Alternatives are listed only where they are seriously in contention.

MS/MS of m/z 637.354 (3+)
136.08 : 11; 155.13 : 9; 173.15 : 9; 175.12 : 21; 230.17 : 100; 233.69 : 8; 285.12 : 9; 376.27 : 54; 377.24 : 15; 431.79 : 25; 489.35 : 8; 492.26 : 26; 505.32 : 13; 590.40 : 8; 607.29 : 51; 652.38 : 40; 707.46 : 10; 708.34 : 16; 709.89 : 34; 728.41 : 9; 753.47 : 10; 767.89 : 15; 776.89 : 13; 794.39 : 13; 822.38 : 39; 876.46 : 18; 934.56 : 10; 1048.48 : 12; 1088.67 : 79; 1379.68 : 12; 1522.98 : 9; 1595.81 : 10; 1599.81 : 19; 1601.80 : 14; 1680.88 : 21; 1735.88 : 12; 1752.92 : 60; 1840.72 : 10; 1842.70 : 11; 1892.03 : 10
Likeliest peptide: [+229.1629]-FDDTNPEK[+229.1629]EK[+229.1629] (confidence 99%)
Modified residues: a TMT 6/10/11-plex tag on the N-terminus, a TMT 6/10/11-plex tag on K8 and a TMT 6/10/11-plex tag on K10
Calculated monoisotopic mass: 1909.0401 Da
Explained intensity: 61%
Bonds covered: 8 of 9
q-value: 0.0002
Source protein: Bifunctional glutamate/proline--tRNA ligase (EPRS1, A0A8P0SFT2)
Location: 236-245
Species: Canis lupus
Neutral mass: 1909.040 Da
Residues the ladder does not order: P6-E7
Matched peaks: 230.17: cleaved tag, 376.27: y1, 377.24: b1, 431.79: y3²⁺, 492.26: b2, 505.32: y2, 607.29: b3, 652.38: y7²⁺, 708.34: b4, 709.89: y8²⁺, 767.89: b9²⁺, 794.39: a5, 822.38: b5, 1048.48: b7, 1088.67: y5

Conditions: The sample was prepared from Canis lupus familiaris. The sample: strain: MDCK-II. Protease for the digest: trypsin. Instrument | Orbitrap Fusion Lumos.